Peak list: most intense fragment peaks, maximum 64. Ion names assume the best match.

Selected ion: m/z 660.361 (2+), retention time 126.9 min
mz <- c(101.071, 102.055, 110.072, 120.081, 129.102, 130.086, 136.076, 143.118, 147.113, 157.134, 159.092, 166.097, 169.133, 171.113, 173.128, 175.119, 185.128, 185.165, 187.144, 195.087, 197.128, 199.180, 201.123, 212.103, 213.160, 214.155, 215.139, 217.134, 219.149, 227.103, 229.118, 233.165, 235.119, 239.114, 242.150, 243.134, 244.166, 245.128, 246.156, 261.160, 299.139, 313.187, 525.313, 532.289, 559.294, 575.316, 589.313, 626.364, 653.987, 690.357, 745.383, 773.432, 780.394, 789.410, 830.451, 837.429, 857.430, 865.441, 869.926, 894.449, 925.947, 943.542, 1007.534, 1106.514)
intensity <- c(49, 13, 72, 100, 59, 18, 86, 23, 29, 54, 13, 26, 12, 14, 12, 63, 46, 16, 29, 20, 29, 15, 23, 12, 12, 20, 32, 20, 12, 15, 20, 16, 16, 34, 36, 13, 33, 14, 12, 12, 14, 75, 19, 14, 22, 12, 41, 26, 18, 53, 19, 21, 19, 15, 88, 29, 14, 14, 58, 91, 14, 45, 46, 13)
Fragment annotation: 175.119 [y1+ +R], 532.289 [y4+ +PM[Oxidation]L], 589.313 [y5+ +G], 690.357 [y6+ +T], 837.429 [y7+ +F], 894.449 [y8+ +G], 1007.534 [y9+ +L], 185.128 [b2+ +AL], 313.187 [b3+ +Q], 525.313 [y5-CH4SO+], 626.364 [y6-CH4SO+], 773.432 [y7-CH4SO+], 830.451 [y8-CH4SO+], 943.542 [y9-CH4SO+], 559.294 [y10-H2O++], 157.134 [a2+], 101.071 [immonium Q], 120.081 [immonium F]
Interpretation: ALQLGFTGPM[Oxidation]LR
Chance of being right: 0.99
Modified residues: oxidation on M10
Calculated monoisotopic mass: 1318.7067 Da
Measured neutral mass: 1318.707 Da
Order not shown by the fragments: A1-L2, P9-L11

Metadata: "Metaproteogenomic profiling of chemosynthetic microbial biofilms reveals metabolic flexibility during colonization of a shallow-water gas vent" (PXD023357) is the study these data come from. Sample conditions: organism: microbial mat metagenome (Epsilon- and Gammaproteobacteria); material: filamentous microbial biofilm; setting: shallow-water marine gas vent, about 3 m depth; extract: total protein, Laemmli buffer and urea, in-gel trypsin digest; method: label-free nanoLC-MS/MS, C18, Q Exactive HF, data-dependent acquisition. Proteins were digested with trypsin.